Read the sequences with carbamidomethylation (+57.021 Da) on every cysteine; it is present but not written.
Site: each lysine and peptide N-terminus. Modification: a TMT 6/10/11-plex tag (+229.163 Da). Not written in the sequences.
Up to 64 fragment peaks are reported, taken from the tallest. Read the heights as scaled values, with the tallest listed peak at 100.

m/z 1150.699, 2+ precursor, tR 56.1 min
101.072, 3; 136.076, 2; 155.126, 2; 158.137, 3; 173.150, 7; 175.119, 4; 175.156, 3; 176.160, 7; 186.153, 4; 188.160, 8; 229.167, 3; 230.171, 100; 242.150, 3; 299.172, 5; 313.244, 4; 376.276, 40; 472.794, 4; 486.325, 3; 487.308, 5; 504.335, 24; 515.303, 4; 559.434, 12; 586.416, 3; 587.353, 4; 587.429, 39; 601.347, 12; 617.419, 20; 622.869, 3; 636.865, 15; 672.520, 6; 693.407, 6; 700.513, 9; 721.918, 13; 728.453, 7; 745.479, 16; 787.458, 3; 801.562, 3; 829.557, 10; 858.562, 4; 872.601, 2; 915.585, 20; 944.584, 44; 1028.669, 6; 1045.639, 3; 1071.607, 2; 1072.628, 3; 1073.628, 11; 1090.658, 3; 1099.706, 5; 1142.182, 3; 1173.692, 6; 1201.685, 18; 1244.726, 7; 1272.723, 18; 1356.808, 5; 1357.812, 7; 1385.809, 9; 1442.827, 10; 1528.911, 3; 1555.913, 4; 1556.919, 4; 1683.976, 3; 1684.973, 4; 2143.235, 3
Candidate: KIEDEQAIGIQLQK, almost certain, 99%
PTMs: only the fixed ones | Monoisotopic mass: 2299.3720 Da | Intensity explained: 84% | Bonds covered: 13 of 13 | Termini: one end was not made by the enzyme | Residues the ladder does not order: none
Annotation:
101.072, 3 "imm(Q)"; 136.076, 2 "n/a"; 155.126, 2 "n/a"; 158.137, 3 "n/a"; 173.150, 7 "n/a"; 175.119, 4 "n/a"; 175.156, 3 "n/a"; 176.160, 7 "n/a"; 186.153, 4 "n/a"; 188.160, 8 "n/a"; 229.167, 3 "n/a"; 230.171, 100 "tag ion"; 242.150, 3 "int. IQ"; 299.172, 5 "int. GIQ"; 313.244, 4 "n/a"; 376.276, 40 "y1"; 472.794, 4 "n/a"; 486.325, 3 "y2-18"; 487.308, 5 "y2-17"; 504.335, 24 "y2"; 515.303, 4 "n/a"; 559.434, 12 "a1"; 586.416, 3 "n/a"; 587.353, 4 "n/a"; 587.429, 39 "b1"; 601.347, 12 "n/a"; 617.419, 20 "y3"; 622.869, 3 "n/a"; 636.865, 15 "b7^2"; 672.520, 6 "a2"; 693.407, 6 "b8^2"; 700.513, 9 "b2"; 721.918, 13 "b9^2"; 728.453, 7 "y4-17"; 745.479, 16 "y4"; 787.458, 3 "n/a"; 801.562, 3 "a3"; 829.557, 10 "b3"; 858.562, 4 "y5"; 872.601, 2 "n/a"; 915.585, 20 "y6"; 944.584, 44 "b4"; 1028.669, 6 "y7"; 1045.639, 3 "n/a"; 1071.607, 2 "n/a"; 1072.628, 3 "n/a"; 1073.628, 11 "b5"; 1090.658, 3 "n/a"; 1099.706, 5 "y8"; 1142.182, 3 "precursor-17^2"; 1173.692, 6 "a6"; 1201.685, 18 "b6"; 1244.726, 7 "a7"; 1272.723, 18 "b7"; 1356.808, 5 "y10"; 1357.812, 7 "a8"; 1385.809, 9 "b8"; 1442.827, 10 "b9"; 1528.911, 3 "n/a"; 1555.913, 4 "b10"; 1556.919, 4 "b10 M+1"; 1683.976, 3 "b11"; 1684.973, 4 "b11 M+1"; 2143.235, 3 "n/a"

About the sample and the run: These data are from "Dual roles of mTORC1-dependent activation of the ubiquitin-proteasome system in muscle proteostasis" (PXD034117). The sample originates from Mus musculus. Experimental condition: material: skeletal muscle. Cleavage enzyme: trypsin. Spectra from Q Exactive HF.